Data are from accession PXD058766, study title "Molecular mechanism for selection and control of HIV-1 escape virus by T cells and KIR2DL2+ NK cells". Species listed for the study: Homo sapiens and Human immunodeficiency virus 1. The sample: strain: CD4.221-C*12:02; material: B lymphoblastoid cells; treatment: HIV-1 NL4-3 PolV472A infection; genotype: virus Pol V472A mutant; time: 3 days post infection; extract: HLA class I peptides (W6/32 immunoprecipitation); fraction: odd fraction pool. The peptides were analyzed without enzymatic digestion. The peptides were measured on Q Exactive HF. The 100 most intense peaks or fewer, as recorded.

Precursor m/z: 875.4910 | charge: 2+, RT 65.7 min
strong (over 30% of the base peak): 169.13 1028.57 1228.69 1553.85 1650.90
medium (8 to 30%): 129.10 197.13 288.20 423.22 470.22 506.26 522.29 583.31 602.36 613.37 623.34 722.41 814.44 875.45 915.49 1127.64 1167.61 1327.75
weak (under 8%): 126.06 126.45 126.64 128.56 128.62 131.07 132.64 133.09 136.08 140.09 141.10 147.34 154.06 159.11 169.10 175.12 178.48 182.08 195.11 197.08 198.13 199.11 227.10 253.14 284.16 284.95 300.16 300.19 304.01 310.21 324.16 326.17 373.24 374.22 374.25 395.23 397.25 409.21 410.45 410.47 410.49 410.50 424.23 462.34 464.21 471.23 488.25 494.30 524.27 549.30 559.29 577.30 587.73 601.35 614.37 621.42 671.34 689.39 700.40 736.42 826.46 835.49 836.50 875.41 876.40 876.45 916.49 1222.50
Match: VPPEVTVLTNSPVELR
Confidence: 99%
Also possible: none
Mods: none
Chemical formula: C78H132N20O25
Share of listed intensity explained: 68%
Bond coverage: 12 of 15
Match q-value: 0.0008
Neutral mass: 1748.967 Da
Assigned peaks: 169.13 a2, 175.12 y1, 195.11 internal PP, 197.13 b2, 198.13 b2 13C, 199.11 internal PE-28, 227.10 internal PE, 284.16 internal SPV, 288.20 y2, 300.19 internal VTV, 324.16 internal PPE, 326.17 internal PEV, 395.23 a4, 423.22 b4, 424.23 b4 13C, 494.30 a5, 522.29 b5, 524.27 internal PPEVT, 613.37 y5, 614.37 y5 13C, 623.34 b6, 700.40 y6, 722.41 b7, 814.44 y7, 835.49 b8, 836.50 b8 13C, 915.49 y8, 916.49 y8 13C, 1028.57 y9, 1127.64 y10, 1228.69 y11, 1327.75 y12, 1553.85 y14, 1650.90 y15